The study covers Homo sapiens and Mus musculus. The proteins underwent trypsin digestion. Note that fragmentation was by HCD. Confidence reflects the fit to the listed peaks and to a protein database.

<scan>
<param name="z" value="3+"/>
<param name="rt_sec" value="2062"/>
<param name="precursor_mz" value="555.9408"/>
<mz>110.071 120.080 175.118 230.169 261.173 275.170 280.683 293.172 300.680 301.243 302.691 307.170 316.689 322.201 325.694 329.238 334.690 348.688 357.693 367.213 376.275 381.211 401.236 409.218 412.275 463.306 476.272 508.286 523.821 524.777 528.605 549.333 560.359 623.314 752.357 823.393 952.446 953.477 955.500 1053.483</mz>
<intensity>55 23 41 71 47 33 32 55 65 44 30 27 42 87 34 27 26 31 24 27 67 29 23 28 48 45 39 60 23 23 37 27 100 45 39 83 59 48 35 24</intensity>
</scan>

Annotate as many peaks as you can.
110.07 = Imm-H, 120.08 = Imm-F, 175.12 = y1, 230.17 = cleaved tag, 301.24 = a1, 307.17 = b3²⁺, 329.24 = b1, 348.69 = b4-H2O²⁺, 357.69 = b4²⁺, 409.22 = y3, 412.28 = b2-CH4SO, 476.27 = b2, 508.29 = y4, 549.33 = b3-CH4SO, 623.31 = y5, 752.36 = y6, 823.39 = y7, 1053.48 = y9

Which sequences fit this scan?
(+229.16)-VM(+15.99)HTEAEDVSFR (very high)

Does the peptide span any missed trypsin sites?
No, none.

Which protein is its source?
Neurexin-3 (NRXN3, Q9Y4C0, Homo sapiens), residues 701 to 712 (shared; other genes: 2).

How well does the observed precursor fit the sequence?
By calculation the m/z is 555.9416, which means an error of -1.5 ppm.

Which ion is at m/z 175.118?
m/z 175.118 corresponds to y1, i.e. the last residue (R), charge 1+.